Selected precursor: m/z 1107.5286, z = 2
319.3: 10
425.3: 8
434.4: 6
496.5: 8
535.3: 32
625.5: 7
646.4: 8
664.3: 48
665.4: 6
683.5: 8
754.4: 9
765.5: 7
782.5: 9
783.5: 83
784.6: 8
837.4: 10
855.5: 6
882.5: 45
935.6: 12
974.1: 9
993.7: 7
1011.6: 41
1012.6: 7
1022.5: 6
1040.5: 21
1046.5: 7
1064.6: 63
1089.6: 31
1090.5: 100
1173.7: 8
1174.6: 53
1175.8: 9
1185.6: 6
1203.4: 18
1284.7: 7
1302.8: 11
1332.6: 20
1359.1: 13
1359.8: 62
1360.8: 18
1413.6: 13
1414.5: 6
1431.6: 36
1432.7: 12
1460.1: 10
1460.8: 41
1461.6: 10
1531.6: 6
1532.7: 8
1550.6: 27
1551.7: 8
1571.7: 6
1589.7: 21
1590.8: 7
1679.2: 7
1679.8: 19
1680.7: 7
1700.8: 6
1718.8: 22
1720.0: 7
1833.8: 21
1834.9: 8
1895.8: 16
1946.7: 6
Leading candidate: APVIDEETGQYEVLETDGSR[Label:13C(6)]
Chance of being right: 0.99
Modifications: a heavy SILAC label on R20
Molecular formula: C87[13C]6H146N24O38
Monoisotopic mass: 2213.0431 Da
Precursor mass error: -0.2 ppm
Share of listed intensity explained: 58%
Bond coverage: 11 of 19
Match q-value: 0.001
Measured neutral mass: 2213.043 Da
Residues whose order the peaks leave open: A1-V3, L14-R20
Marked peaks:
783.5 y7
1359.8 y12
1174.6 y10
882.5 y8
1011.6 y9
1460.8 y13
1431.6 b13
1718.8 y15
1040.5 b10
1589.7 y14
1833.8 y16
1332.6 b12
1360.8 y12 iso1
1203.4 b11
1413.6 b13-H2O
1432.7 b13 iso1
1302.8 y11
1461.6 y13 iso1
837.4 b8-H2O
754.4 b7
974.1 y17^2
1175.8 y10 iso1
784.6 y7 iso1
496.5 b5
1834.9 y16 iso1
1590.8 y14 iso1
765.5 y7-H2O
625.5 b6
1012.6 y9 iso1
1284.7 y11-H2O
1720.0 y15 iso1
1414.5 b13-H2O iso1
855.5 b8
1185.6 b11-H2O
1022.5 b10-H2O
1700.8 y15-H2O
1571.7 y14-H2O

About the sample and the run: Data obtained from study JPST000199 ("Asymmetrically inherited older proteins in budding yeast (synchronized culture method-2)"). In terms of species, the sample is from Saccharomyces cerevisiae. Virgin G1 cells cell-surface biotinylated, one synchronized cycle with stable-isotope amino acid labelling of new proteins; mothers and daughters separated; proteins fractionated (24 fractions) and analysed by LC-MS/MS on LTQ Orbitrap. Proteins were cut into peptides with trypsin. The mass spectrometer was LTQ Orbitrap. MS2 resolution: low (0.5 m/z tolerance).